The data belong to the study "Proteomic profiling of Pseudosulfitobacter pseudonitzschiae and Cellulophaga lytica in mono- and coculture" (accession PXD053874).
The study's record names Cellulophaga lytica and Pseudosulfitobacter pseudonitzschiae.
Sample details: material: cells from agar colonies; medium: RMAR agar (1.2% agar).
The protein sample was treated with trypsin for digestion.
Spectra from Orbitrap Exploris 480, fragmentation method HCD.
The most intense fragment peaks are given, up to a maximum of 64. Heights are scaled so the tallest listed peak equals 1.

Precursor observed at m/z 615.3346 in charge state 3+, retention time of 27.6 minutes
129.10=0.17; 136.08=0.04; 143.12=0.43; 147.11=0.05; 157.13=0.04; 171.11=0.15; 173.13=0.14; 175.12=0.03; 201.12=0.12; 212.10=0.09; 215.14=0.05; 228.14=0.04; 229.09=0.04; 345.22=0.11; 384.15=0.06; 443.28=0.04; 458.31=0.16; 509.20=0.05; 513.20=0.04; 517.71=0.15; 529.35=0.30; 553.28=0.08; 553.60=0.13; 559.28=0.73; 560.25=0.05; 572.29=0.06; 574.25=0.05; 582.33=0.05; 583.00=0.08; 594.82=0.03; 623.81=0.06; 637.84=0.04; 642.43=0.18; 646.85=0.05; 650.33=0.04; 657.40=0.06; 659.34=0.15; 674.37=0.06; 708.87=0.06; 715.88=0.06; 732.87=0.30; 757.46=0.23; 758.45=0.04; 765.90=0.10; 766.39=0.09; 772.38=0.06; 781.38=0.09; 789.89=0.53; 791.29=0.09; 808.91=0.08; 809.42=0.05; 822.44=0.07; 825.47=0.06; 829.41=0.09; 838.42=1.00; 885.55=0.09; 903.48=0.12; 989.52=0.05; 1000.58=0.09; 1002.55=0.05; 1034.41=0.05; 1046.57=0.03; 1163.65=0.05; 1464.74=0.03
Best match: SLLNVETGQHIWYRK [0.90]
Calculated monoisotopic mass: 1842.9741 Da
Precursor mass error: +4.3 ppm
Matched intensity: 11%
Bonds covered: 5 of 14
Precursor neutral mass: 1842.982 Da
Order not fixed by the main ion series: S1-L2, L3-N4, T7-R14
Interpreted peaks: 147.11 = y1; 594.82 = y9(2+); 659.34 = y10(2+); 708.87 = y11(2+); 822.44 = y13(2+); 201.12 = b2; 129.10 = y1-H2O; 650.33 = y10-H2O(2+); 173.13 = a2; 136.08 = Imm-Y
Likely interfering peptide: AVPNGDEYDKDIALGIR, 3+, precursor 615.99. Ions: 171.11 = b2; 175.12 = y1; 345.22 = y3; 458.31 = y4; 529.35 = y5; 642.43 = y6; 757.46 = y7; 885.55 = y8; 1000.58 = y9; 1163.65 = y10; 1464.74 = y13